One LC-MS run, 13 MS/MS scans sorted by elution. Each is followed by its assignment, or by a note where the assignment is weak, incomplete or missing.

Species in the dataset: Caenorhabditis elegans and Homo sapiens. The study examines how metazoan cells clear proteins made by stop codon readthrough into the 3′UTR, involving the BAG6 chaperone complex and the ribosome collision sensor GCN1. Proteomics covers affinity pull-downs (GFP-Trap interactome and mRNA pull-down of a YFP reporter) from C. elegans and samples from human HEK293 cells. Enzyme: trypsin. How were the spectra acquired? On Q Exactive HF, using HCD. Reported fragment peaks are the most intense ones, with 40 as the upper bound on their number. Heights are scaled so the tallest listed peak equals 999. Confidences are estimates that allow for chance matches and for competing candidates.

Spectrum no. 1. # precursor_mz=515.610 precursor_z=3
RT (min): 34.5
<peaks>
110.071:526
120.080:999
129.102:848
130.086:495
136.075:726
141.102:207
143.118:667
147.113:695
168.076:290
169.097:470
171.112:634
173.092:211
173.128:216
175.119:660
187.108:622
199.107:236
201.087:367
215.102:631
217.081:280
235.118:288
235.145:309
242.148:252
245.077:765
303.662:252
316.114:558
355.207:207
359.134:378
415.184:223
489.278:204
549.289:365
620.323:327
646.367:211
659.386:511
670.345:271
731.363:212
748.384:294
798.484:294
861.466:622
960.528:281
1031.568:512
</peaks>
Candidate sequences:
  VDEAVAVLQAH[Carbamidomethyl]HAK, 0.70
  anything else, 0.30
Fragment annotation: y1 147.11; y3 355.21; y4 549.29; y5 620.32; y6 748.38; y7 861.47; y8 960.53; y9 1031.57; b2 215.10; b4 415.18; y1-H2O 129.10; y1-NH3 130.09; y6-NH3 731.36; a2 187.11; AVA internal 242.15; DEA internal 316.11; Imm-H 110.07

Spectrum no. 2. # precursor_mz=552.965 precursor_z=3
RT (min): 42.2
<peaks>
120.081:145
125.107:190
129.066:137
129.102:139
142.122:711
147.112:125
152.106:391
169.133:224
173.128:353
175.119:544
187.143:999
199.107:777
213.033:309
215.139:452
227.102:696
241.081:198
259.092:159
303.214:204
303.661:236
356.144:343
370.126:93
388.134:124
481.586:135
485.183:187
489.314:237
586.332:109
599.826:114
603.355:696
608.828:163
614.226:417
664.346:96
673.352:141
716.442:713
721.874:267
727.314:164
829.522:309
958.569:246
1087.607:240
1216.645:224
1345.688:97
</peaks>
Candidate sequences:
  LTPEEEEILNK[Carboxymethyl]KR, 0.70
  anything else, 0.30
Fragment annotation: y1 175.12; y2 303.21; y3 489.31; y4 603.36; y5 716.44; y6 829.52; y7 958.57; y8 1087.61; y9 1216.65; y9++ 608.83; y10 1345.69; y10++ 673.35; y11++ 721.87; y11+++ 481.59; b2 215.14; y4-NH3 586.33; y9-H2O++ 599.83; y10-H2O++ 664.35; a2 187.14; TP internal 199.11; PE internal 227.10; EE-H2O internal 241.08; EE internal 259.09; PEE internal 356.14; EEE-H2O internal 370.13; EEE internal 388.13; PEEE internal 485.18; PEEEE internal 614.23; PEEEEI internal 727.31

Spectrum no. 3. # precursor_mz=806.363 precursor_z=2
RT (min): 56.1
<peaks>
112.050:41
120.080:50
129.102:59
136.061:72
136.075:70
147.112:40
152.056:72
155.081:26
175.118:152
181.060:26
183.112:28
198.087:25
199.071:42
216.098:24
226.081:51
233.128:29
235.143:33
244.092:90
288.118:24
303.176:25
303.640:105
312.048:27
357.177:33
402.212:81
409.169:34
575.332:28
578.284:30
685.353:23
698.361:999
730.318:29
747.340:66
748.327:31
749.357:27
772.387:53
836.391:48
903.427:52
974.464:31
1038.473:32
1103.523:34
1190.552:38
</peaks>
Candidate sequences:
  QDLSEAMSM[Oxidation]GELQR picked at isotope +1, 0.99
Fragment annotation: y1 175.12; y2 303.18; y6 749.36; y7 836.39; y9 1038.47; b2 244.09; b3 357.18; y7-CH4SO 772.39; y8-CH4SO 903.43; y9-CH4SO 974.46; b2-H2O 226.08; a2 216.10

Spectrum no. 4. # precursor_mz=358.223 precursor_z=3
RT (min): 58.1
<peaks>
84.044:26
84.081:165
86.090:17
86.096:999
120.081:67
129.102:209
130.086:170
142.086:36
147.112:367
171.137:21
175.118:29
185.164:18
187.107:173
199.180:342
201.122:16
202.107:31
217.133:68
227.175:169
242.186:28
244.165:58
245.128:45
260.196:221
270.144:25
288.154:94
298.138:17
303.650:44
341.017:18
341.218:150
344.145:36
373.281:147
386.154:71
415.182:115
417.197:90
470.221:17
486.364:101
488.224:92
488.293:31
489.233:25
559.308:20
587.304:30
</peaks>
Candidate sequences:
  TK[Carboxymethyl]EAVLLLK, 0.75
  anything else, 0.25
Fragment annotation: y1 147.11; y2 260.20; y3 373.28; y4 486.36; b2 288.15; b3 417.20; b5 587.30; y1-H2O 129.10; y1-NH3 130.09; y2-H2O 242.19; b2-H2O 270.14; b4-H2O 470.22; a5 559.31; LL-CO internal 199.18; LL internal 227.18; Imm-E-H2O 84.04; Imm-K-NH3 84.08; Imm-L/I 86.10

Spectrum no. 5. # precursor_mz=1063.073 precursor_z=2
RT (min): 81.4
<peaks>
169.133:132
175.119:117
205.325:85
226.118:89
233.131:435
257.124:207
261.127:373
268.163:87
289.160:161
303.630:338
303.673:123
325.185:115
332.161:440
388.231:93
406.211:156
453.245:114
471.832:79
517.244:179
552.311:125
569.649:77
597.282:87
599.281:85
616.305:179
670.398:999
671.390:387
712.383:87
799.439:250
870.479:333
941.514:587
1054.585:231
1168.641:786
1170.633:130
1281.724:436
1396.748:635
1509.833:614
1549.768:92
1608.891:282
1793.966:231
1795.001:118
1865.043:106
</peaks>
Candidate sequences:
  M[Oxidation]IAGQVLDINLAAEPK[Carbamidomethyl]VNR, 0.75
  anything else, 0.25
Fragment annotation: y1 175.12; y2 289.16; y3 388.23; y5 670.40; y6 799.44; y7 870.48; y8 941.51; y9 1054.59; y10 1168.64; y11 1281.72; y12 1396.75; y13 1509.83; y14 1608.89; y16 1793.97; y17 1865.04; b2 261.13; b3 332.16; b5 517.24; b6 616.31; b3-CH4SO 268.16; b4-CH4SO 325.19; b5-CH4SO 453.25; b6-CH4SO 552.31; b6-NH3 599.28; b7-NH3 712.38; a2 233.13; AGQ internal 257.12

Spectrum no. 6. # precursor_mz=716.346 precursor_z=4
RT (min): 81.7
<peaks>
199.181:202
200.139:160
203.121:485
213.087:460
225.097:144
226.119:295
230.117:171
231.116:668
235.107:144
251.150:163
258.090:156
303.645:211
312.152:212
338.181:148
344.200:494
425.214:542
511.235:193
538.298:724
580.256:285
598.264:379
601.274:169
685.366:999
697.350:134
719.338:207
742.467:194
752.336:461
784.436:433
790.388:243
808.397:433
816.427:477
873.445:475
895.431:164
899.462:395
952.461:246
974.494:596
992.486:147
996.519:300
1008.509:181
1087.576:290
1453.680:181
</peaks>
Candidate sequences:
  EMLHSPLPC[Carbamidomethyl]TGGKPSGDTPDVFISYR picked at isotope +1, 0.90
Fragment annotation: y2 338.18; y3 425.21; y4 538.30; y5 685.37; y6 784.44; y7 899.46; y8 996.52; b4 511.24; b5 598.26; b7 808.40; b5-H2O 580.26; b7-H2O 790.39; PD internal 213.09; HS internal 225.10; LH internal 251.15; PC[Carbamidomethyl] internal 258.09; PDV internal 312.15; PC[Carbamidomethyl]TGGK internal 601.27

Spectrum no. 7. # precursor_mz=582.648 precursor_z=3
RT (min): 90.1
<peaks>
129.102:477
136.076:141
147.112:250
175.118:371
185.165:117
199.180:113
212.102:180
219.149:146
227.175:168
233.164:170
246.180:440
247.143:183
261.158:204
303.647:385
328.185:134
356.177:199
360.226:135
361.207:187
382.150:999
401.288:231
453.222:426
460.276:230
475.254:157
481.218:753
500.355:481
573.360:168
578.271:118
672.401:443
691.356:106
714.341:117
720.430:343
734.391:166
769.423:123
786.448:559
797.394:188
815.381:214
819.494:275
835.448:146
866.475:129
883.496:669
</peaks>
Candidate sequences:
  FD[Dehydrated]HVPLATPNGDVLIR, 0.85
  anything else, 0.15
Fragment annotation: y1 175.12; y3 401.29; y4 500.36; y6 672.40; y7 786.45; y8 883.50; b3 382.15; b4 481.22; b5 578.27; b6 691.36; y7-NH3 769.42; y8-NH3 866.48; a4 453.22; LI-CO internal 199.18; PN internal 212.10; LI internal 227.18; DVL internal 328.19

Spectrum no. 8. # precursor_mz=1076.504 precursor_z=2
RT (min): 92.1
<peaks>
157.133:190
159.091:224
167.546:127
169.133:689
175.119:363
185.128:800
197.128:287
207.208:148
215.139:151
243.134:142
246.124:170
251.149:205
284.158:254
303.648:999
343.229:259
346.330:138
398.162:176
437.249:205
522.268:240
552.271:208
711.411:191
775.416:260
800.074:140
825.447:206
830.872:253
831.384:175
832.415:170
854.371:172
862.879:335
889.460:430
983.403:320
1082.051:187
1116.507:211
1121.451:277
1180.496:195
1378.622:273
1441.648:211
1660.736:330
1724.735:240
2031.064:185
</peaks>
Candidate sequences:
  LALEPGENFC[Carbamidomethyl]MGGPGVIM[Oxidation]SR picked at isotope +1, 0.85
  anything else, 0.15
Fragment annotation: y1 175.12; y4 522.27; y7 775.42; y9 889.46; y13 1441.65; y16 1724.74; y16++ 862.88; b2 185.13; y7-CH4SO 711.41; y16-NH3++ 854.37; a2 157.13

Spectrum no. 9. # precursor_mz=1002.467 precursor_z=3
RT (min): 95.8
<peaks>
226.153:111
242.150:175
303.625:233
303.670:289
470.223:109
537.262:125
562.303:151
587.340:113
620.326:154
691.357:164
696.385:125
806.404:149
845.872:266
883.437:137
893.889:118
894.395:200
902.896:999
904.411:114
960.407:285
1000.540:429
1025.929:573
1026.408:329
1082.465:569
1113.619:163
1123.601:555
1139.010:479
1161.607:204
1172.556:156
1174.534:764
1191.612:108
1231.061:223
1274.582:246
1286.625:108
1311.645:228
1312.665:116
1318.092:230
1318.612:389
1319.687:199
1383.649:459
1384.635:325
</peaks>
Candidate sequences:
  GLAQSSLALLMDNPGEENAASEDRWSSR picked at isotope +1, 0.50
  GLAQ[Deamidated]SSLALLMDNPGEENAASEDRWSSR, 0.35
The 1 Da shift has two readings: isotope or deamidation.
Fragment annotation for the first candidate: y5 691.36; y6 806.40; y15++ 845.87; y16++ 902.90; y17++ 960.41; y18++ 1025.93; y19++ 1082.47; y20++ 1139.01; y21++ 1174.53; y22++ 1231.06; y23++ 1274.58; y24++ 1318.09; b3 242.15; y16-H2O++ 893.89; y16-NH3++ 894.40

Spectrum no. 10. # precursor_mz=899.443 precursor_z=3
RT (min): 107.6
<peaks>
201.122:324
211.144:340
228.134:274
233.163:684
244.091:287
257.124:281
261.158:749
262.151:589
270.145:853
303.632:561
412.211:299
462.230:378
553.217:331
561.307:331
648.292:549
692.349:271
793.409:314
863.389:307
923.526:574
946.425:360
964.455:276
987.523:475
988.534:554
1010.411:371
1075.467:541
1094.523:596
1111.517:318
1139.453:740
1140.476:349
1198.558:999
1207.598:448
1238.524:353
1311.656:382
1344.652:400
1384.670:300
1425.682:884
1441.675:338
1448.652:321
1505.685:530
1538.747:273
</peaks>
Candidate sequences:
  SSLAASSSLSSIVGPLVEM[Oxidation]NTGEAESR picked at isotope +1, 0.90
Fragment annotation: y2 262.15; y4 462.23; y6 648.29; y8 863.39; y9 1010.41; y10 1139.45; y11 1238.52; y13 1448.65; y14 1505.69; y13-CH4SO 1384.67; y14-CH4SO 1441.68; b3-H2O 270.15; b5-H2O 412.21

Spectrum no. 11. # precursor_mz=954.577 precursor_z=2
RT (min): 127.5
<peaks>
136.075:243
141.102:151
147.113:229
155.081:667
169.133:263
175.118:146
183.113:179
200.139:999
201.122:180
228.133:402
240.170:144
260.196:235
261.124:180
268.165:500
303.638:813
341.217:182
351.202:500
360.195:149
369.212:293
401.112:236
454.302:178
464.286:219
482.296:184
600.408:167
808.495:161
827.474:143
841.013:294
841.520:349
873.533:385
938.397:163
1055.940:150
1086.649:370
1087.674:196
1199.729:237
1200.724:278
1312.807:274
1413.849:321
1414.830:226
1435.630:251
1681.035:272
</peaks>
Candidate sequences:
  NIPGITLLNVSK[Carboxymethyl]LNILK, 0.75
  anything else, 0.25
Fragment annotation: y1 147.11; y2 260.20; y5 600.41; y7 873.53; y9 1086.65; y10 1199.73; y11 1312.81; y12 1413.85; y15 1681.04; y15++ 841.01; b2 228.13; a2 200.14; IPG internal 268.17; LLN internal 341.22; PGIT internal 369.21; LNIL internal 454.30; PGITL internal 482.30; y15++ M+1 841.52; y10 M+1 1200.72

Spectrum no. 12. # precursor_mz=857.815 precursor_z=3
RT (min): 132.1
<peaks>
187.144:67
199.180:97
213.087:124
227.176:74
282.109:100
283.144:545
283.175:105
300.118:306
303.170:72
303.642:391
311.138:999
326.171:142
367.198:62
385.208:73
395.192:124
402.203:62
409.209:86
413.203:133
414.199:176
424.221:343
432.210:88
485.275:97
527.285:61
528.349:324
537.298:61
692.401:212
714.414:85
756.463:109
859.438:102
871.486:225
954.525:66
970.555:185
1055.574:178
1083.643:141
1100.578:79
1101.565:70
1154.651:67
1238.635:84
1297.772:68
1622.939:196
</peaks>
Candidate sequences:
  YFILPDSLPLDTLLVDVEPK[Carbamidomethyl]VK, 0.35
  anything else, 0.65
Fragment annotation: y4 528.35; y6 756.46; y7 871.49; y8 970.56; y9 1083.64; y11 1297.77; y14 1622.94; b2 311.14; b3 424.22; b4 537.30; a2 283.14; IL-CO internal 199.18; PD internal 213.09; IL internal 227.18; PDS-H2O internal 282.11; PK[Carbamidomethyl] internal 283.18; PDS internal 300.12; LPD internal 326.17; LPDS internal 413.20

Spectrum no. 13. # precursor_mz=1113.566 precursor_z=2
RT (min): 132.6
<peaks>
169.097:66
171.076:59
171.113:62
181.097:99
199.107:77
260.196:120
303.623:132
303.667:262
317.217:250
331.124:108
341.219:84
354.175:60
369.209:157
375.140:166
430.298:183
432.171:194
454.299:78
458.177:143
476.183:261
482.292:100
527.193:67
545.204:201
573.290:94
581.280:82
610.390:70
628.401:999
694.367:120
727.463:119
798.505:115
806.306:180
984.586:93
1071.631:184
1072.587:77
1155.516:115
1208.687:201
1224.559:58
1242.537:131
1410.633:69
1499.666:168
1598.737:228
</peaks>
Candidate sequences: no reliable match